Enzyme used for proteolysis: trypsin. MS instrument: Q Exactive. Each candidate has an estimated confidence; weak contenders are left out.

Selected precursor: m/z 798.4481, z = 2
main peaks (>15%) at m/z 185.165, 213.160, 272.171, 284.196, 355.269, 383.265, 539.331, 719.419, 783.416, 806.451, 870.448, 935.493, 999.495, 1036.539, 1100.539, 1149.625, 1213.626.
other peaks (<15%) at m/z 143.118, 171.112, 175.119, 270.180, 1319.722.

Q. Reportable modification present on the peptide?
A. Yes, this peptide carries oxidation on M10.

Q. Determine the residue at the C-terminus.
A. R, arginine.

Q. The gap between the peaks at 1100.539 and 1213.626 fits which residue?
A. The gap amounts to 113.087; the matching residue is leucine or isoleucine (L/I) at residue mass 113.084.

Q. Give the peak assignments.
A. 175.119 y(1), 272.171 y(2), 539.331 y(5), 783.416 y(7), 870.448 y(8), 999.495 y(9), 1100.539 y(10), 1213.626 y(11), 213.160 b(2), 284.196 b(3), 383.265 b(4), 719.419 y(7)-64, 806.451 y(8)-64, 935.493 y(9)-64, 1036.539 y(10)-64, 1149.625 y(11)-64, 1319.722 y(13)-64, 185.165 a(2), 355.269 a(4), 143.118 VA-28 internal, 171.112 VA internal, 270.180 VAV internal

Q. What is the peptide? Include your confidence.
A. IVAVLTESPM(+15.99)PGIPR - very high

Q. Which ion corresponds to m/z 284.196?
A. That's b(3) at m/z 284.196, in other words the first 3 residues (IVA), charge 1+.

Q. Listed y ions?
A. y1, y2, y5, y7, y8, y9, y10 and y11.

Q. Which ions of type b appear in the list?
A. b2, b3 and b4.

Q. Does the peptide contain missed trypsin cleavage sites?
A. No site was missed.